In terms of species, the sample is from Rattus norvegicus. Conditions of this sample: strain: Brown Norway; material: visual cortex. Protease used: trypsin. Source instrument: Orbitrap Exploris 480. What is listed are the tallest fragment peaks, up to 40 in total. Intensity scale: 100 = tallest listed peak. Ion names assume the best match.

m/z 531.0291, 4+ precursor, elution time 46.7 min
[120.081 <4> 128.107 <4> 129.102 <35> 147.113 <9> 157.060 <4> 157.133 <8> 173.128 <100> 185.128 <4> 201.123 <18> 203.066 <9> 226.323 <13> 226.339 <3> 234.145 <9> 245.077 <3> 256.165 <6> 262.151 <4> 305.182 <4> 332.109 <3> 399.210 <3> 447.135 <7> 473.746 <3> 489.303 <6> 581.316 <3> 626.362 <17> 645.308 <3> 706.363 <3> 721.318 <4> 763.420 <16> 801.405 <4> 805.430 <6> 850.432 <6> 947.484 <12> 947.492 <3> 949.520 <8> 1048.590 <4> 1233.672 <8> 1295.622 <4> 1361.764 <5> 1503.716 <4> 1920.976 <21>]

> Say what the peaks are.
y1 +K: 147.11
y2 +S: 234.15
y3 +A: 305.18
y5 +AL: 489.30
y6 +H: 626.36
y7 +H: 763.42
y9 +SV: 949.52
y10 +V: 1048.59
y12 +NA: 1233.67
y13 +K: 1361.76
y18: 1920.98
b2 +SL: 201.12
y1-H2O: 129.10
a2: 173.13
int. AL-CO: 157.13
int. AL: 185.13
int. SD: 203.07
int. DE: 245.08
int. ALA: 256.17
int. SDE: 332.11
int. SDED: 447.14

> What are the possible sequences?
* SLSDEDLKNAVSVHHALASK	99%